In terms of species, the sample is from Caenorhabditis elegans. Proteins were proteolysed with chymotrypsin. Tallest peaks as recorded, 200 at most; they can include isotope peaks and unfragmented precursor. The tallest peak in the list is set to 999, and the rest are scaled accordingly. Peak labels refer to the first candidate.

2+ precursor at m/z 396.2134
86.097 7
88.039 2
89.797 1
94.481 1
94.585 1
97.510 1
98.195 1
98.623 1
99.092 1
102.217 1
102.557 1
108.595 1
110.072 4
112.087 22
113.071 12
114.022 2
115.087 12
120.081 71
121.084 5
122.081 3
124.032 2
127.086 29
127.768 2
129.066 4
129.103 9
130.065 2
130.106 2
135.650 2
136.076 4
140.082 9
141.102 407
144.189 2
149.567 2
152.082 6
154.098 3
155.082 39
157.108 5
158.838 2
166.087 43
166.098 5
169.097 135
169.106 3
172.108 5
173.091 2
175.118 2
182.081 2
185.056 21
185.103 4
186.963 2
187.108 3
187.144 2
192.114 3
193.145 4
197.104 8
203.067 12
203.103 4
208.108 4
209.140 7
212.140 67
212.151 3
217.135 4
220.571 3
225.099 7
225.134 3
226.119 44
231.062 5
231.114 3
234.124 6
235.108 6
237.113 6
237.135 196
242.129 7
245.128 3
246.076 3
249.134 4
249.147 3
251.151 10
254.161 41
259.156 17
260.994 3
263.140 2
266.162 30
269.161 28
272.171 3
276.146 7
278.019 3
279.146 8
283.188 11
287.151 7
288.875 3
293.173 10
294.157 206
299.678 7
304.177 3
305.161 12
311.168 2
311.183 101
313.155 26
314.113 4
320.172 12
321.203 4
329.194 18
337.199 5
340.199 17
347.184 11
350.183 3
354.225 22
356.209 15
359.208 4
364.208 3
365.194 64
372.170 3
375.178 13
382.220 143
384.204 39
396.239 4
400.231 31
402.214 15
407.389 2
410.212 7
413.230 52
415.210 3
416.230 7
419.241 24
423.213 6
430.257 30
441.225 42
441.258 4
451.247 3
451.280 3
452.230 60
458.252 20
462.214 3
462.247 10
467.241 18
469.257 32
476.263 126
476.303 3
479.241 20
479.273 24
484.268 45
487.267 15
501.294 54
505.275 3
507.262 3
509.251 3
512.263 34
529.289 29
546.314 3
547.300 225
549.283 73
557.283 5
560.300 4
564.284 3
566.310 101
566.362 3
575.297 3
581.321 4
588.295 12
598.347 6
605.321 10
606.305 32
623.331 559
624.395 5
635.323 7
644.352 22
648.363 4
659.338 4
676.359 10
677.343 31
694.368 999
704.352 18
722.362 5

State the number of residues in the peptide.
Peptide length = 7 residues.

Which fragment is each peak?
y(1) (166.09); y(2) (313.16); y(3) (469.26); y(4) (566.31); y(5) (623.33); y(6) (694.37); b(2) (169.10); b(3) (226.12); b(5) (479.27); y(3)-H2O (451.25); y(3)-NH3 (452.23); y(4)-NH3 (549.28); y(5)-NH3 (606.31); y(6)-NH3 (677.34); b(3)-H2O (208.11); b(4)-H2O (305.16); b(5)-NH3 (462.25); a(2) (141.10); a(5) (451.28); int GP-CO (127.09); int AG (129.07); int GP (155.08); int PR (254.16); int RF (304.18); int GPR (311.18); int AGPR (382.22); int GPRF (458.25); immonium R-NH3 (112.09); immonium F (120.08); immonium F iso1 (121.08)

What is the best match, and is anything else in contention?
PAGPRFF
Est. probability: 0.99
Alternatives: none close

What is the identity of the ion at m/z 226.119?
Peak m/z 226.119 -> b(3): the first 3 residues (PAG), charge 1+.

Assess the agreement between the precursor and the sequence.
That is an error of -0.5 ppm, since the calculated m/z is 396.2136.